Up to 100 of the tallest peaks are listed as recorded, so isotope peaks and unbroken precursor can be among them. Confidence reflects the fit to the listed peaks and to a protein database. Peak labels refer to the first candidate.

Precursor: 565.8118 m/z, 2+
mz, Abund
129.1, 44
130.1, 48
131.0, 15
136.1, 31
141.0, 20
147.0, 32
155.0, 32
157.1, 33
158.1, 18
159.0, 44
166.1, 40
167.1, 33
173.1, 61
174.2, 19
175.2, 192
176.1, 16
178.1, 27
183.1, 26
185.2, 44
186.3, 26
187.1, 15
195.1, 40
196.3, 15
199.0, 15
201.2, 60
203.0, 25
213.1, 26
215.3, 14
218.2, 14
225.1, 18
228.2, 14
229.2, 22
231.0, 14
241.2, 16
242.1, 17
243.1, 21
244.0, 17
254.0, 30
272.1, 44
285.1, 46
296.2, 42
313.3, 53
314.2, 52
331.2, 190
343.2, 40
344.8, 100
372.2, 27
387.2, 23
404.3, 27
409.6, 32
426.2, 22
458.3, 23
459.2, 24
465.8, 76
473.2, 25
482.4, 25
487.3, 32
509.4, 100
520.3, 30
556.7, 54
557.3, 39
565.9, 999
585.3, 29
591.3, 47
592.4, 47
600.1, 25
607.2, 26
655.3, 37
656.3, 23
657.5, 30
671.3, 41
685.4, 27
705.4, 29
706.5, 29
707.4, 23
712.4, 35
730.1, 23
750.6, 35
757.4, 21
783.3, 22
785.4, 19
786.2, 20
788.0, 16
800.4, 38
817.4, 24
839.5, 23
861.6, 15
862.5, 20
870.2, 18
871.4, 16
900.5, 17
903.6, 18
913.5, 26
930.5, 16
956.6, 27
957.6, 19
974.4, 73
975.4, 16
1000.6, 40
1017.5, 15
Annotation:
  175.2 y1 +R
  331.2 y2 +R
  344.8 y5++ +ELD
  817.4 y6 +E
  930.5 y7 +L
  465.8 y7++
  1017.5 y8 +S
  509.4 y8++
  201.2 b2 +LS
  685.4 b6
  800.4 b7 +D
  956.6 b8 +R
  157.1 y1-H2O
  183.1 b2-H2O
  296.2 b3-H2O
  173.1 a2
  957.6 b8 isotope
Peptide call: LSLEELDRR
Confidence: 0.99
Mods: none; Formula: C47H83N15O17; Theoretical neutral mass: 1129.6091 Da; Bonds covered: 7 of 8; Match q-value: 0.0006; Source protein: Fumarate hydratase class II (fumC, A0R2U8); Protein positions: 447-455; Taxon: Mycolicibacterium smegmatis

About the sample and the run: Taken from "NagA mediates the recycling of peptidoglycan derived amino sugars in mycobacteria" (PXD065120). Sampled organism(s): Mycolicibacterium smegmatis. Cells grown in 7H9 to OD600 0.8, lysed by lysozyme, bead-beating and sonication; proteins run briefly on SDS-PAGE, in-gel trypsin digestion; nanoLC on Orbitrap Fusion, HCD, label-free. Recorded for this sample: material: whole cells; medium: Middlebrook 7H9; time: mid-exponential phase (OD600 0.8); genotype: nagA deletion mutant. enzyme=trypsin. Tandem mass spectra were obtained on Orbitrap Fusion. Fragment masses are of low resolution, good to about 0.5 m/z.